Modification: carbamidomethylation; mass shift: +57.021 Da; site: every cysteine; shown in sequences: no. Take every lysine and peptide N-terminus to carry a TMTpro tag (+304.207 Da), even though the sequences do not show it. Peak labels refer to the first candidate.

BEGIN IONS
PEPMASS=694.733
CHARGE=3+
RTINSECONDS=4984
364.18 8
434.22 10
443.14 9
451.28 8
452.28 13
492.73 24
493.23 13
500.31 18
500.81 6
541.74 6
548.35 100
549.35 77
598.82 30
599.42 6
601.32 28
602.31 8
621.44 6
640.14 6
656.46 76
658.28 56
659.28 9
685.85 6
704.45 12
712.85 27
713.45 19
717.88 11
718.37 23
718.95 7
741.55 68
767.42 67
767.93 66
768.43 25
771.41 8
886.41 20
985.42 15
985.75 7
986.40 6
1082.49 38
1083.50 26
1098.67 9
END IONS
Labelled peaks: 601.32: y5, 658.28: y6, 771.41: y7, 886.41: y8, 985.42: y9, 1098.67: y10, 599.42: y11++, 364.18: b4++, 492.73: b7++, 598.82: b9++, 656.46: b10++, 712.85: b11++, 741.55: b12++, 602.31: y5 iso1, 659.28: y6 iso1
Peptide candidates:
#1 TAHLSAVLVDLGPDTIR: 0.99
Elemental formula: C86[13C]7H157N23[15N]2O28
Calculated mass: 2081.1805 Da
Matched intensity: 40%
Backbone bonds with an ion: 8 of 16
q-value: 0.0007
From protein: Xaa-Pro dipeptidyl-peptidase C-terminal domain-containing protein (KY5_7108, A0A291QKT7)
Measured neutral mass: 2081.177 Da

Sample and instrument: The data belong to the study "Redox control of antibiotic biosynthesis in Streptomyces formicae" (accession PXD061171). The biological source of the sample is Streptomyces formicae. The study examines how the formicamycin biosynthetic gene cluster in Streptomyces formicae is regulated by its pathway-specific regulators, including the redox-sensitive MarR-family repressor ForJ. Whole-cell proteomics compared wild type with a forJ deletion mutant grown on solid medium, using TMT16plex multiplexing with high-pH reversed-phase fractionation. The protein sample was treated with trypsin for digestion. The measurements used Orbitrap Eclipse as the mass spectrometer and CID for fragmentation. MS2 resolution: low (0.5 m/z tolerance).